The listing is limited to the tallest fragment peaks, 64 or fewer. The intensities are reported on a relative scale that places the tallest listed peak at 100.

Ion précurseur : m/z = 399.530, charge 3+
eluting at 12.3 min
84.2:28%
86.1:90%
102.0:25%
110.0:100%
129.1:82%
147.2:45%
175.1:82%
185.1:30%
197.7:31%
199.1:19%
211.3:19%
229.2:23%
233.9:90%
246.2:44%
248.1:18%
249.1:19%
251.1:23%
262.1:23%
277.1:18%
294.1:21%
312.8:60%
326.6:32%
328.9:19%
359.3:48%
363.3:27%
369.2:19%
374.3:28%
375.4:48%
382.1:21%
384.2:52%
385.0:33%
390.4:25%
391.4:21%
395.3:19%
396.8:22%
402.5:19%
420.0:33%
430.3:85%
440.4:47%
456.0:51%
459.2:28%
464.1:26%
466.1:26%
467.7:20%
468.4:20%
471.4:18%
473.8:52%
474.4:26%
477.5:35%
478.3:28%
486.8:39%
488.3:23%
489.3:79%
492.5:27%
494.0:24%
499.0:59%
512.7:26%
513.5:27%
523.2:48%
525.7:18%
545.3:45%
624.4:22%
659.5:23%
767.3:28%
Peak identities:
* 86.1 = immonium L/I
* 110.0 = immonium H
* 175.1 = y1
* 229.2 = y2-NH3
* 233.9 = b4++
* 246.2 = y2
* 262.1 = b5++
* 294.1 = b2
* 326.6 = b6++
* 359.3 = y3
* 384.2 = b7++
* 420.0 = b8++
* 430.3 = y4
* 523.2 = b5
* 545.3 = y5
* 767.3 = b7
Sequence: HRGDGEDALAR (confidence 99%)
Chemical formula: C47H77N19O18 | Explained intensity: 37% | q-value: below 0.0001 | From protein: DnaJ domain-containing protein (TGME49_232050, A0A125YZM0) | Position in protein: 273-283 | Protein's organism: Toxoplasma gondii | Neutral mass: 1195.568 Da

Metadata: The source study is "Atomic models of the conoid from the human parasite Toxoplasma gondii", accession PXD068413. Origin (species): Toxoplasma gondii. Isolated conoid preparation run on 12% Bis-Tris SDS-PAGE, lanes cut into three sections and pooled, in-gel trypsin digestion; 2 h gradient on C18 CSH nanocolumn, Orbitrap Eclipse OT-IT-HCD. The protease here was trypsin. Acquired on Orbitrap Eclipse. MS2 resolution: low (0.5 m/z tolerance).